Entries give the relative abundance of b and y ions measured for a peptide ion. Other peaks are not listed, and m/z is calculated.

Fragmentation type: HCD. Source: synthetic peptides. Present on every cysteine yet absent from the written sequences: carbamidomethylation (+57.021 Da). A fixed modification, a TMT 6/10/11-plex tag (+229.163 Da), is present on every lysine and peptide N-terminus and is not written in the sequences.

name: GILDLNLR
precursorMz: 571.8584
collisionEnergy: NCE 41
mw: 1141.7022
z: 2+
productMz: [175.1190, 287.1917, 288.2030, 400.2757, 402.2459, 513.3598, 515.3300, 628.3867, 630.3569, 741.4708, 743.4410, 855.5137, 856.5251]
abundance: [669, 260, 120, 350, 60, 200, 829, 999, 60, 170, 70, 180, 90]
assignment: ["y1", "b1", "y2", "b2", "y3", "b3", "y4", "b4", "y5", "b5", "y6", "b6", "y7"]

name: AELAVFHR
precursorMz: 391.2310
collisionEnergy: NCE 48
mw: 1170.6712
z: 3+
productMz: [156.5926, 175.1190, 301.2073, 312.1779, 430.2499, 459.2463, 543.3340, 558.3147, 614.3711]
abundance: [30, 410, 519, 120, 999, 110, 190, 30, 30]
assignment: ["y2++", "y1", "b1", "y2", "b2", "y3", "b3", "y4", "b4"]

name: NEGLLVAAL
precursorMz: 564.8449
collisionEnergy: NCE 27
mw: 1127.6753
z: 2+
productMz: [132.1019, 203.1390, 274.1761, 373.2445, 530.2772, 643.3613, 756.4453, 855.5137, 926.5508, 997.5880]
abundance: [105, 276, 105, 26, 26, 329, 999, 434, 329, 79]
assignment: ["y1", "y2", "y3", "y4", "b3", "b4", "b5", "b6", "b7", "b8"]